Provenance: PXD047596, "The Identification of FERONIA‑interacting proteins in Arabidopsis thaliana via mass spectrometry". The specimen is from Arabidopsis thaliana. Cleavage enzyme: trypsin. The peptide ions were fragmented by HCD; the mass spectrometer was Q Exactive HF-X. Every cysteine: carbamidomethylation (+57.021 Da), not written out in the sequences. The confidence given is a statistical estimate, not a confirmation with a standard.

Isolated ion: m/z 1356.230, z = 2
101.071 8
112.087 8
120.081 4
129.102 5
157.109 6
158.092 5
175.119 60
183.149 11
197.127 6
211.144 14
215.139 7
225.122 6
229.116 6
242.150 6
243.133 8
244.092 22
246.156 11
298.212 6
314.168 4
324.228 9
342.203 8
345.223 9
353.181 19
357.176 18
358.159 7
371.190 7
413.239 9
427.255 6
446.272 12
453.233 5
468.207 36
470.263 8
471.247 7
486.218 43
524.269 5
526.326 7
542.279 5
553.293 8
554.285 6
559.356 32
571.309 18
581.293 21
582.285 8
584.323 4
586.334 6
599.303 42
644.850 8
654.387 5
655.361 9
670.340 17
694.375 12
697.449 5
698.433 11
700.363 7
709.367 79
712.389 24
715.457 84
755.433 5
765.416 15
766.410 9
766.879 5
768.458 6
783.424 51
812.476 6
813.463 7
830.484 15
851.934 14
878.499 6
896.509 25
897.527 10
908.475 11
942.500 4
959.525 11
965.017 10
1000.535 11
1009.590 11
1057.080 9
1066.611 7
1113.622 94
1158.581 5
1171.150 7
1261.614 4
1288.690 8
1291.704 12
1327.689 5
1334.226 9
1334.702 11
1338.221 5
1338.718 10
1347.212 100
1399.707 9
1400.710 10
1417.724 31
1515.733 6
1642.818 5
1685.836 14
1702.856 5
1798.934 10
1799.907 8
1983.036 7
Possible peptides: {"ELQDIIAILGLDELSEEDRLTVAR": "firm, 99%"}
Modified residues: none; Formula: C117H199N31O42; Protein: ATP synthase subunit beta, chloroplastic (atpB, P19366); Position in protein: 400-423; Precursor neutral mass: 2710.445 Da
Ions assigned: 175.119: y1, 246.156: y2, 345.223: y3, 446.272: y4, 559.356: y5, 715.457: y6, 830.484: y7, 959.525: y8, 1288.690: y11, 1417.724: y12, 709.367: y12++, 766.879: y13++, 1702.856: y15, 851.934: y15++, 908.475: y16++, 965.017: y17++, 1000.535: y18++, 1057.080: y19++, 1113.622: y20++, 1291.704: y23++, 243.133: b2, 371.190: b3, 486.218: b4, 599.303: b5, 712.389: b6, 783.424: b7, 896.509: b8, 1009.590: b9, 1066.611: b10, 157.109: y1-H2O, 158.092: y1-NH3, 697.449: y6-H2O, 698.433: y6-NH3, 812.476: y7-H2O, 813.463: y7-NH3, 942.500: y8-NH3, 1158.581: y10-NH3, 1399.707: y12-H2O, 1400.710: y12-NH3, 700.363: y12-H2O++, 1515.733: y13-NH3, 1685.836: y15-NH3, 1983.036: y18-NH3, 225.122: b2-H2O, 353.181: b3-H2O, 468.207: b4-H2O, 581.293: b5-H2O, 694.375: b6-H2O, 765.416: b7-H2O, 878.499: b8-H2O, 215.139: a2, 571.309: a5, 755.433: a7, 1347.212: parent-H2O++, 229.116: DI internal, 242.150: LQ internal, 244.092: QD internal, 298.212: IIA internal, 342.203: DII internal, 357.176: LQD internal, 358.159: LDE internal, 413.239: DIIA internal, 470.263: LQDI internal, 471.247: LDEL internal, 101.071: Q immonium, 112.087: R-NH3 immonium